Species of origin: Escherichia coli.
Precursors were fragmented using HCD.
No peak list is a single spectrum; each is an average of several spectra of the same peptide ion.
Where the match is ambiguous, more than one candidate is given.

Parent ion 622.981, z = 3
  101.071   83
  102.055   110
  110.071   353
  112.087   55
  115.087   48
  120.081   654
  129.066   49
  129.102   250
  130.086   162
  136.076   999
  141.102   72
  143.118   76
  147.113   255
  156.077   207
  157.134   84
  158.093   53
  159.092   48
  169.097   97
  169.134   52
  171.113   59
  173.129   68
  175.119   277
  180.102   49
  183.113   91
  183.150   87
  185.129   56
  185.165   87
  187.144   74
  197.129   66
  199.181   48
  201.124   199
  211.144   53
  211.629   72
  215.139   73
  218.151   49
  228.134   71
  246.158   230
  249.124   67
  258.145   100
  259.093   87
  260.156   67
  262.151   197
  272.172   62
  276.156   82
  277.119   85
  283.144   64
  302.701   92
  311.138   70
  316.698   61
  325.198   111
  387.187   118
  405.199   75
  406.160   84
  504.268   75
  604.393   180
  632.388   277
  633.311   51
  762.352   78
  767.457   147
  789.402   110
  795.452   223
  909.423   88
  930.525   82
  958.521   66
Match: PARPPLYYFEEVEEK
Probability: 99%
Close rivals: none in contention
Mods: none
Formula: C88H127N19O26
Protein: DNA translocase FtsK (ftsK, P46889)
Protein's organism: Escherichia coli
Order taken from the database: P1-A2
Fragment assignments: {"imm(E)": 102.055, "imm(R-NH3)": 112.087, "imm(F)": 120.081, "y1-H2O": 129.102, "y1-NH3": 130.086, "imm(Y)": 136.076, "a2": 141.102, "y1": 147.113, "b2": 169.097, "PL-CO internal": 183.150, "PL internal": 211.144, "b4²⁺": 211.629, "FE-CO internal": 249.124, "y2-H2O": 258.145, "EE internal": 259.093, "b5²⁺": 260.156, "y2": 276.156, "FE internal": 277.119, "YF-CO internal": 283.144, "YF internal": 311.138, "b6²⁺": 316.698, "b3": 325.198, "y3-H2O": 387.187, "y3": 405.199, "FEE internal": 406.160, "y4": 504.268, "a6": 604.393, "b6": 632.388, "y5": 633.311, "y6": 762.352, "a7": 767.457, "b7": 795.452, "y7": 909.423, "a8": 930.525, "b8": 958.521}